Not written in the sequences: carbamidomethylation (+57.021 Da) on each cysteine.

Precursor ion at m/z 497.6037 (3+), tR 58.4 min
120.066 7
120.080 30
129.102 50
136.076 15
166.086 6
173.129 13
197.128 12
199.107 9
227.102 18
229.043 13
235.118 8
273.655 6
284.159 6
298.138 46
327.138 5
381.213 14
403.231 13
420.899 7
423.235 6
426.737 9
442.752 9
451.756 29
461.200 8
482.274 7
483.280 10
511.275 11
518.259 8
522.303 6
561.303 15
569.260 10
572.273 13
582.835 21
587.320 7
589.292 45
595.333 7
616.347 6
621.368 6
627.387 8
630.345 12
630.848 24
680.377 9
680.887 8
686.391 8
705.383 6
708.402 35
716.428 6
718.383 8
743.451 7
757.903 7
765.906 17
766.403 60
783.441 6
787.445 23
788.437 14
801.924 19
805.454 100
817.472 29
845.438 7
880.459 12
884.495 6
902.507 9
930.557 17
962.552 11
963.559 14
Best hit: KYPEAPPSVRFVT
Match confidence: very strong
Modified residues: none | Calculated mass: 1489.7929 Da | Precursor error: -2.4 ppm | Bonds covered: 7 of 12 | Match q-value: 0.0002
Ions assigned: 805.454 = y7, 298.138 = int PEA, 589.292 = b5, 708.402 = y6, 120.080 = imm F, 451.756 = y8^2, 787.445 = y7-H2O, 561.303 = a5, 136.076 = imm Y, 381.213 = int PPSV, 403.231 = y7^2, 572.273 = b5-NH3, 902.507 = y8, 442.752 = y8-H2O^2, 518.259 = b4, 461.200 = int YPEA, 120.066 = y1, 522.303 = y4, 621.368 = y5, 884.495 = y8-H2O, 284.159 = int PSV

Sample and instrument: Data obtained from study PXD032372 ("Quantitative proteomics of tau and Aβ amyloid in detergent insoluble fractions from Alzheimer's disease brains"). Sampled organism(s): Homo sapiens. Experimental condition: material: frontal cortex; clinical group: Alzheimer's disease. Protein cleavage by Lys-N. Mass spectrometer Orbitrap Eclipse, fragmentation HCD.